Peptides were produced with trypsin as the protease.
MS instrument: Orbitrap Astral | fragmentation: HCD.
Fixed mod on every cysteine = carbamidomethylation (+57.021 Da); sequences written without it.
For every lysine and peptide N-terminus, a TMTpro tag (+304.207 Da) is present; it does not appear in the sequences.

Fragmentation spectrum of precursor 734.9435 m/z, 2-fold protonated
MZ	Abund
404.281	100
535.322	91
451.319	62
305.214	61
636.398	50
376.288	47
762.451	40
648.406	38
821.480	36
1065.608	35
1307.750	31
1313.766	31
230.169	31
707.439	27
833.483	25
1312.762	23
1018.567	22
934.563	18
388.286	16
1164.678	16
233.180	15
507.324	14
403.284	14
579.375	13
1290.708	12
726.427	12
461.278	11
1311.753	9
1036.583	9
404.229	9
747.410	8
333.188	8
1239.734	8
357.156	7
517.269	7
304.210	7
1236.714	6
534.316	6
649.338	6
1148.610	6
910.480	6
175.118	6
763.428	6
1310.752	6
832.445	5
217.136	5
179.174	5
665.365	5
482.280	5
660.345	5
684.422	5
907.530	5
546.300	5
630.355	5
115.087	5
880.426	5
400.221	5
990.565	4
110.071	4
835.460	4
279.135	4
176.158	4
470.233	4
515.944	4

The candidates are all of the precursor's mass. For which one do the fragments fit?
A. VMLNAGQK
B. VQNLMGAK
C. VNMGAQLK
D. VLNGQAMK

The answer is A. Per candidate, the matched b and y ions number 13 for A, 5 for B, 4 for C and 4 for D.

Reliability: secure
Matched peaks:
| m/z | ion |
|---|---|
| 305.21 | whole tag |
| 376.29 | a1 |
| 404.28 | b1 |
| 451.32 | y1 |
| 507.32 | a2 |
| 535.32 | b2 |
| 579.38 | y2 |
| 636.40 | y3 |
| 648.41 | b3 |
| 707.44 | y4 |
| 726.43 | prec-17^2 |
| 762.45 | b4 |
| 821.48 | y5 |
| 833.48 | b5 |
| 934.56 | y6 |
| 990.57 | a7 |
| 1018.57 | b7 |
| 1065.61 | y7 |